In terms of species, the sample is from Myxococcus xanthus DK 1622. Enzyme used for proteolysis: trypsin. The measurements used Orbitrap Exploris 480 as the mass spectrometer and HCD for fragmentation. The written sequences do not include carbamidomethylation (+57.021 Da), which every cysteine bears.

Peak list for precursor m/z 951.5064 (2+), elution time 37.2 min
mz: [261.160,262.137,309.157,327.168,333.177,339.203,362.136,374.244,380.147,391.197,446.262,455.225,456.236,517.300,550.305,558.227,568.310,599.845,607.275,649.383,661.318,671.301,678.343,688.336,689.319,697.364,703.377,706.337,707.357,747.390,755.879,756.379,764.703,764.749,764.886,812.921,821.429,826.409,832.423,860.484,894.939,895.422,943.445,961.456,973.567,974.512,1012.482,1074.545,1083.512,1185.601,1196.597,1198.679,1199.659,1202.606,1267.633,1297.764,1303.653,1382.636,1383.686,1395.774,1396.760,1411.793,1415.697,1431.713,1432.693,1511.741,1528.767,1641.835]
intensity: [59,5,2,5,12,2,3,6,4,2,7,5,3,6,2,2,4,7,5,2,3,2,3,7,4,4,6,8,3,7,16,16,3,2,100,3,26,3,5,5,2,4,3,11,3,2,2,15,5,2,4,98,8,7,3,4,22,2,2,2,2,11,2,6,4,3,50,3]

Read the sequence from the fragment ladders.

With m/z 951.5064 and charge 2+, the precursor has a neutral mass of 1900.998 Da.

y ladder from the C-terminus, baseline water + proton = 19.018:
y2 262.137: +243.119 = tentatively D + K, or G + W, or R + S, order unknown
y3 333.177: +71.040 = A
y4 446.262: +113.085 = L/I
y5 517.300: +71.038 = A
y6 703.377: +186.077 = W
y7 832.423: +129.046 = E
y8 961.456: +129.033 = E
y9 1074.545: +113.089 = L/I
y10 1202.606: +128.061 = Q
y11 1303.653: +101.047 = T
y12 1431.713: +128.060 = Q
y13 1528.767: +97.054 = P
Mass difference, last y ion to MH+: 373.24 = an unread stretch

b ladder as read from the N-terminus, with a proton (1.007) as the base:
b2 261.160: +260.153 = tentatively F + L/I, order unknown
b3 374.244: +113.084 = L/I

Together the steps give [gap 260.153]LPQTQLEEWALA[gap 243.119], with each open stretch written as its mass. Each L may be isoleucine.

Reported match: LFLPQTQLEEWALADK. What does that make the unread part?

260.153 = LF (calculated 260.152)
243.119 = DK (calculated 243.122)
Its calculated mass is 1900.993 Da, and the precursor gives 1900.998.

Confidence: 99%
Fragment matches: 262.137 -> y2, 333.177 -> y3, 446.262 -> y4, 517.300 -> y5, 703.377 -> y6, 832.423 -> y7, 961.456 -> y8, 1074.545 -> y9, 1202.606 -> y10, 1303.653 -> y11, 1431.713 -> y12, 1528.767 -> y13, 764.886 -> y13 2+, 821.429 -> y14 2+, 261.160 -> b2, 374.244 -> b3, 943.445 -> y8-H2O, 707.357 -> y12-H2O 2+, 1511.741 -> y13-NH3, 755.879 -> y13-H2O 2+, 756.379 -> y13-NH3 2+, 812.921 -> y14-NH3 2+, 309.157 -> int. PQT-H2O, 327.168 -> int. PQT, 339.203 -> int. LPQ, 455.225 -> int. PQTQ, 568.310 -> int. PQTQL